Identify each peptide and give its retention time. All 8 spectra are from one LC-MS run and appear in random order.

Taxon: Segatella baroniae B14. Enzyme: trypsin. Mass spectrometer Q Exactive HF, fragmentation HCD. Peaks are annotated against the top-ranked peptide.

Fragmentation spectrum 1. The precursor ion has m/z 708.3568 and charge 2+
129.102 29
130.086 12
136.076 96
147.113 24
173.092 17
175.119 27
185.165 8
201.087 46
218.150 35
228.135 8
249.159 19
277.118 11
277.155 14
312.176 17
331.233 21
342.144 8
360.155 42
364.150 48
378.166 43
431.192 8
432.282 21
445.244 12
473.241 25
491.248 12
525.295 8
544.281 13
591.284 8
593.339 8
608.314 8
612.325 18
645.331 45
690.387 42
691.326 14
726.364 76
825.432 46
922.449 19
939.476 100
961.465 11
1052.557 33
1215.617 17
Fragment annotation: 136.076 [immonium Y]; 173.092 [a2]; 175.119 [y1]; 201.087 [b2]; 228.135 [int LN]; 249.159 [int YL-CO]; 277.155 [int YL]; 312.176 [y2]; 364.150 [b3]; 608.314 [y10^2+]; 612.325 [y5]; 726.364 [y6]; 825.432 [y7]; 922.449 [y8-NH3]; 939.476 [y8]; 1052.557 [y9]; 1215.617 [y10]
Candidate peptides:
* AEYLNVNSNVHR (very strong)
Retention time: 41.5 min

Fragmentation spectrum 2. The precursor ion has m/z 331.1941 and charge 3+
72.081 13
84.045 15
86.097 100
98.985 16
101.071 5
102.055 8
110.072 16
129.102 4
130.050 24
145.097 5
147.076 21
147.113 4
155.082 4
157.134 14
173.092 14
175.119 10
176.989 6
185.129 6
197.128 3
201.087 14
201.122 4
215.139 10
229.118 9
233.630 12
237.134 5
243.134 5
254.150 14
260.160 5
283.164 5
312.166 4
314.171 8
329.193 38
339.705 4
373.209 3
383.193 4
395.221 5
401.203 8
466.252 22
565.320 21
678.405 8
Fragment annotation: 72.081 [immonium V]; 84.045 [immonium E-H2O]; 86.097 [immonium L/I]; 102.055 [immonium E]; 110.072 [immonium H]; 155.082 [int PG]; 157.134 [a2]; 173.092 [int AE-CO]; 175.119 [y1]; 185.129 [b2]; 201.087 [int AE]; 215.139 [int EI-CO]; 233.630 [y4^2+]; 237.134 [int VH]; 243.134 [int EI]; 283.164 [y5^2+]; 312.166 [y3-NH3]; 314.171 [b3]; 329.193 [y3]; 339.705 [y6^2+]; 395.221 [y7-H2O^2+]; 466.252 [y4]; 565.320 [y5]; 678.405 [y6]
Candidate peptides:
* LAEIVHPGR (very strong)
Retention time: 37.7 min

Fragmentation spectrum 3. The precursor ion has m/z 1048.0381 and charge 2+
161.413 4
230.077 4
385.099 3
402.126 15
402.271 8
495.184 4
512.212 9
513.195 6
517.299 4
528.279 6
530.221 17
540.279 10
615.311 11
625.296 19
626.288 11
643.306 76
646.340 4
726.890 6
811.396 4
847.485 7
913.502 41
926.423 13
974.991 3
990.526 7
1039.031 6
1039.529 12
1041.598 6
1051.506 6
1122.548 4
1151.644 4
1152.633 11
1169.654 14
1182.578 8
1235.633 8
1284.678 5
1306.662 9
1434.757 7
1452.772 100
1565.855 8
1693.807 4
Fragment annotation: 230.077 [b2]; 385.099 [b4-NH3]; 402.126 [b4]; 402.271 [y4]; 512.212 [b5-H2O]; 513.195 [b5-NH3]; 517.299 [y5]; 530.221 [b5]; 540.279 [int PADQK]; 615.311 [a6]; 625.296 [b6-H2O]; 643.306 [b6]; 646.340 [y6]; 726.890 [y14^2+]; 811.396 [b8]; 847.485 [y16^2+]; 913.502 [y9]; 926.423 [b9]; 974.991 [b19^2+]; 990.526 [y19^2+]; 1039.031 [prec-H2O^2+]; 1039.529 [prec-NH3^2+]; 1041.598 [y10]; 1151.644 [y11-H2O]; 1152.633 [y11-NH3]; 1169.654 [y11]; 1182.578 [b11]; 1284.678 [y12]; 1434.757 [y14-H2O]; 1452.772 [y14]; 1565.855 [y15]; 1693.807 [b16]
Candidate peptides:
* DNGDKIPADQKPGIEDALAK (very strong)
Retention time: 49.0 min

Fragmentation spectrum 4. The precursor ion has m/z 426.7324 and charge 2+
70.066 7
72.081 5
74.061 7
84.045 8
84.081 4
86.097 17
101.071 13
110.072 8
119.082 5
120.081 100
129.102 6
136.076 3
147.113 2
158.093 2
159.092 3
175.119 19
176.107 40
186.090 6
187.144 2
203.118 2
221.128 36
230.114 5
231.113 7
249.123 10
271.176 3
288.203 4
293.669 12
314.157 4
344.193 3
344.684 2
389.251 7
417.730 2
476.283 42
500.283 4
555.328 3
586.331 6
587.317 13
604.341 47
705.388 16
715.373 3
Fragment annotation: 74.061 [immonium T]; 84.045 [immonium Q-NH3]; 86.097 [immonium L/I]; 101.071 [immonium Q]; 120.081 [immonium F]; 158.093 [y1-NH3]; 175.119 [y1]; 221.128 [a2]; 230.114 [int TQ]; 231.113 [b2-H2O]; 249.123 [b2]; 271.176 [y2-NH3]; 288.203 [y2]; 293.669 [y5-H2O^2+]; 344.193 [y6-H2O^2+]; 344.684 [y6-NH3^2+]; 389.251 [y3]; 417.730 [prec-H2O^2+]; 476.283 [y4]; 586.331 [y5-H2O]; 587.317 [y5-NH3]; 604.341 [y5]; 705.388 [y6]
Candidate peptides:
* FTQSTLR (very strong)
Retention time: 32.8 min

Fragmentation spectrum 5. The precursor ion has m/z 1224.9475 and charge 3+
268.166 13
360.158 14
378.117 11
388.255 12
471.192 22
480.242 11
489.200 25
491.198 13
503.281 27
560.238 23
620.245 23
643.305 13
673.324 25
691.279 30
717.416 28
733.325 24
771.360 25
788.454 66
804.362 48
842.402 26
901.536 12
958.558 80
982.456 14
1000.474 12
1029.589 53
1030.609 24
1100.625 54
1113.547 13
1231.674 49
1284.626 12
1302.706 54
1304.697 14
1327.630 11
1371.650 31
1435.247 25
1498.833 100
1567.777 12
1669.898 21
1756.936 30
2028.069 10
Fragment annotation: 268.166 [int PVA]; 360.158 [int IMD]; 378.117 [int MDM]; 388.255 [y3]; 471.192 [b4-H2O]; 480.242 [int PEGPV]; 489.200 [b4]; 491.198 [int IMDM]; 503.281 [y4]; 620.245 [b5]; 643.305 [int PEGPVY]; 717.416 [y6]; 733.325 [b6]; 788.454 [y7]; 804.362 [b7]; 901.536 [y8]; 958.558 [y9]; 1029.589 [y10]; 1100.625 [y11]; 1231.674 [y12]; 1302.706 [y13]; 1435.247 [y29^2+]; 1498.833 [y15]; 1669.898 [y17]; 1756.936 [y18]; 2028.069 [y21]
Candidate peptides:
* EIMDMLAPEGPVYQAGTLSGNPVAMAAGIATLDQLK (very strong)
Retention time: 93.1 min

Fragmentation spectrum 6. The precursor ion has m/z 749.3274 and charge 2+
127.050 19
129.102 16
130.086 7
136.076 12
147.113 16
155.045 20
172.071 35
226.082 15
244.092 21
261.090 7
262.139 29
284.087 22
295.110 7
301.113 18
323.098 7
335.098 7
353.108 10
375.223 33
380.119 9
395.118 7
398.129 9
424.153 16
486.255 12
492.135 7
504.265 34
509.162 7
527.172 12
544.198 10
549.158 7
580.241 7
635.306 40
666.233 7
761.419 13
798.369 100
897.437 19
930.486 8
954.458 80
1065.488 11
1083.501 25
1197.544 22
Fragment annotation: 129.102 [y1-H2O]; 130.086 [y1-NH3]; 136.076 [immonium Y]; 147.113 [y1]; 155.045 [b2-NH3]; 172.071 [b2]; 226.082 [int NE-H2O]; 244.092 [int NE]; 261.090 [int ME]; 262.139 [y2]; 284.087 [b3-NH3]; 295.110 [int YM]; 301.113 [b3]; 375.223 [y3]; 398.129 [b4-NH3]; 424.153 [int YME]; 486.255 [y4-H2O]; 504.265 [y4]; 527.172 [b5-NH3]; 544.198 [b5]; 635.306 [y5]; 798.369 [y6]; 897.437 [y7]; 954.458 [y8]; 1065.488 [y9-H2O]; 1083.501 [y9]; 1197.544 [y10]
Candidate peptides:
* GNENEGVYMELDK (very strong)
Retention time: 53.2 min

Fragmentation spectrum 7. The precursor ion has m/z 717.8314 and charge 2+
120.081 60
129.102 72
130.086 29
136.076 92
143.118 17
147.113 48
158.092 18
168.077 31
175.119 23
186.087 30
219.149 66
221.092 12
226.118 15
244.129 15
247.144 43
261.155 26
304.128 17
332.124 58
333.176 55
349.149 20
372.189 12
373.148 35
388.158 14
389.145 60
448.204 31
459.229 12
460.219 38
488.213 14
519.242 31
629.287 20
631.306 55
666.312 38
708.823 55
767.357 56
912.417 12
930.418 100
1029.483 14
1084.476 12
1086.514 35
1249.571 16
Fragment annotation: 120.081 [immonium F]; 129.102 [y1-H2O]; 130.086 [y1-NH3]; 136.076 [immonium Y]; 147.113 [y1]; 158.092 [a2]; 168.077 [b2-H2O]; 186.087 [b2]; 221.092 [int GY]; 332.124 [b3-NH3]; 333.176 [y3]; 349.149 [b3]; 388.158 [b4-H2O]; 389.145 [b4-NH3]; 448.204 [y4]; 488.213 [b5-NH3]; 519.242 [y5]; 666.312 [y6]; 708.823 [prec-H2O^2+]; 767.357 [y7]; 912.417 [y8-H2O]; 930.418 [y8]; 1029.483 [y9]; 1084.476 [b10-H2O]; 1086.514 [y10]; 1249.571 [y11]
Candidate peptides:
* QGYGVYTFADGEK (very strong)
Retention time: 56.7 min

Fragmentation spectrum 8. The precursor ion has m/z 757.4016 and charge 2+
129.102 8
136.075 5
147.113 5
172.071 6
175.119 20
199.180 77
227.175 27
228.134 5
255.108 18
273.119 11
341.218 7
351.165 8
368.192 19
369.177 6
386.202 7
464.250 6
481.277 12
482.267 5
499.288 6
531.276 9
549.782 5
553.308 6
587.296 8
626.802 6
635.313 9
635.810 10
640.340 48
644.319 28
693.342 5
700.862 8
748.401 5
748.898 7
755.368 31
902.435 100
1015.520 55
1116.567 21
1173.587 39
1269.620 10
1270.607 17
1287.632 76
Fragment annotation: 136.075 [immonium Y]; 172.071 [int NG]; 175.119 [y1]; 199.180 [a2]; 227.175 [b2]; 228.134 [int IN]; 255.108 [int NGT-H2O]; 273.119 [int NGT]; 341.218 [b3]; 386.202 [int INGT]; 481.277 [b5-H2O]; 499.288 [b5]; 549.782 [y9-H2O^2+]; 553.308 [y4]; 587.296 [y10^2+]; 635.313 [y11-H2O^2+]; 635.810 [y11-NH3^2+]; 640.340 [y5]; 644.319 [y11^2+]; 700.862 [y12^2+]; 748.401 [prec-H2O^2+]; 748.898 [prec-H2O^2+ iso1]; 755.368 [y6]; 902.435 [y7]; 1015.520 [y8]; 1116.567 [y9]; 1173.587 [y10]; 1269.620 [y11-H2O]; 1270.607 [y11-NH3]; 1287.632 [y11]
Candidate peptides:
* LINGTIFDSSYKR (very strong)
Retention time: 57.0 min